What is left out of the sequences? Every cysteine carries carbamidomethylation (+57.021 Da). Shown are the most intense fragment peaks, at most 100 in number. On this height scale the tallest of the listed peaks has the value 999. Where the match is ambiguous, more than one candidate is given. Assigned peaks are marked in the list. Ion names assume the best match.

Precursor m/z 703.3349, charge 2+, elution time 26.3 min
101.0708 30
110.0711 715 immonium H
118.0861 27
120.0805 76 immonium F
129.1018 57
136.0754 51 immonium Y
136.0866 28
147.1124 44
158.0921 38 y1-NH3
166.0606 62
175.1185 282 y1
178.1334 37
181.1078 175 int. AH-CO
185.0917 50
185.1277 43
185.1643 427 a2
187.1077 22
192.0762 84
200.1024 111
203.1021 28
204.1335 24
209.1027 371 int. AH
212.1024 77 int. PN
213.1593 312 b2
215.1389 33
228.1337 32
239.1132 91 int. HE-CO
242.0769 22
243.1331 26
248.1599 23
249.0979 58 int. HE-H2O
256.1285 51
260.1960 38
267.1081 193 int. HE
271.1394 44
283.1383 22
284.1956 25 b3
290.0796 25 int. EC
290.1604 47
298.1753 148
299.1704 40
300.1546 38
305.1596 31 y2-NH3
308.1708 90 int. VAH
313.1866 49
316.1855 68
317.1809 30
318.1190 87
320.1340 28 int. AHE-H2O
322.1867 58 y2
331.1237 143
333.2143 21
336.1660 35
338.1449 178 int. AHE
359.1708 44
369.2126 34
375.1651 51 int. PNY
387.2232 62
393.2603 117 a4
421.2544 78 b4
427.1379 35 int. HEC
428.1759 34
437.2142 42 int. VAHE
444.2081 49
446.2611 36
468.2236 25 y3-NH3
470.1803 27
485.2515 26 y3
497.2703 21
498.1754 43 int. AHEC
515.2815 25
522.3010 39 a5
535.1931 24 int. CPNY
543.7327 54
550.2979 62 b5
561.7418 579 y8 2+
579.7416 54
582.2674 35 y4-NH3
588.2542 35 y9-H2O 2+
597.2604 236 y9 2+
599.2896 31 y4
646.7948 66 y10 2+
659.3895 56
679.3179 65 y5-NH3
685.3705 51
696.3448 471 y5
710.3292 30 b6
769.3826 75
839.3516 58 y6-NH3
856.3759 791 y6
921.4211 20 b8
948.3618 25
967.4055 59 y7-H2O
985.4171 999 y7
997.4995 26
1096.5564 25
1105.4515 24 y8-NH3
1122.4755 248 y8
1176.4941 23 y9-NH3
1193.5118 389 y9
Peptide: LVAHECPNYFR (prob. 99%)
PTMs: only the fixed ones
Elemental formula: C63H92N18O17S
Monoisotopic mass: 1404.6609 Da
Share of listed intensity explained: 77%
Organism: Homo sapiens
Observed mass: 1404.655 Da

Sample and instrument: The sample analysed here came from Homo sapiens. Sample conditions: clinical group: histologically normal; time: adult; material: liver; extract: basic reversed-phase peptide fractionation; method: basic reversed-phase fractionation, LTQ Orbitrap Velos; fraction: 13. The peptide ions were fragmented by HCD.